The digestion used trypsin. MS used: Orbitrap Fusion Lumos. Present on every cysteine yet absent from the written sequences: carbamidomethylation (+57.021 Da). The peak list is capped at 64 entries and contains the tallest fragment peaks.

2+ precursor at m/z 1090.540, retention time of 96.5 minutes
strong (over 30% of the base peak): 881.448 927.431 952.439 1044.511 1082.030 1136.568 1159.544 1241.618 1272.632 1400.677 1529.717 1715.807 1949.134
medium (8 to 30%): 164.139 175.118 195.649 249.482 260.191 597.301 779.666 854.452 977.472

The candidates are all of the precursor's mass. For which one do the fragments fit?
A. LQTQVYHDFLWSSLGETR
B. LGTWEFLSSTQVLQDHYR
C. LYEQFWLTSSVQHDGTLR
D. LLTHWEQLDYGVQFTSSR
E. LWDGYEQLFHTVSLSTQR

Final answer: D, LLTHWEQLDYGVQFTSSR. Match counts for b and y ions: 1 for A, 1 for B, 1 for C, 11 for D and 1 for E.

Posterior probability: 0.99
Explained peaks: 1529.717 (y13), 1044.511 (y9), 1715.807 (y14), 1159.544 (y10), 881.448 (y8), 1400.677 (y12), 1272.632 (y11), 1082.030 (prec-17^2+), 1136.568 (b9), 175.118 (y1), 977.472 (y16^2+), 597.301 (y5)